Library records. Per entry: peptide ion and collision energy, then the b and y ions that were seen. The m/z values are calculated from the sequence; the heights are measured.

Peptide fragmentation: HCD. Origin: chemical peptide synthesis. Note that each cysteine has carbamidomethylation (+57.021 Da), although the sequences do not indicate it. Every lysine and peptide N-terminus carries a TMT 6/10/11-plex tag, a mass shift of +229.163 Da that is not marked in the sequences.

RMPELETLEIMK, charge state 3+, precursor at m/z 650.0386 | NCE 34
193.64 2 b1++
254.16 3 y2++
259.16 1 b2++
307.69 2 b3++
310.70 2 y3++
372.21 21 b4++
376.28 61 y1
386.27 5 b1
428.75 7 b5++
493.27 42 b6++
507.32 89 y2
517.31 3 b2
543.79 52 b7++
600.34 35 b8++
620.40 56 y3
664.86 100 b9++
721.40 21 b10++
743.41 5 b4
749.44 42 y4
786.92 4 b11++
856.49 2 b5
862.53 11 y5
963.57 5 y6
985.53 7 b6
1086.58 5 b7
1205.70 1 y8
1328.71 5 b9

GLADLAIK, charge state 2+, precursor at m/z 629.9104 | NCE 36
287.19 20 b1
376.28 55 y1
400.28 24 b2
471.31 17 b3
489.36 28 y2
560.40 27 y3
586.34 100 b4
673.48 55 y4
699.42 31 b5
770.46 53 b6
788.51 17 y5
859.55 19 y6
883.55 26 b7
972.63 6 y7

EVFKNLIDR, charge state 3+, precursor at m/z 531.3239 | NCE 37
175.12 99 y1
290.15 6 y2
359.21 25 b1
403.23 4 y3
458.28 18 b2
481.81 29 b4++
494.31 4 y6++
516.31 7 y4
538.83 89 b5++
567.85 11 y7++
595.37 55 b6++
605.35 8 b3
617.38 26 y8++
630.36 8 y5
651.91 18 b7++
709.43 100 b8++
987.61 1 y6
1076.65 4 b5
1134.68 2 y7
1233.75 1 y8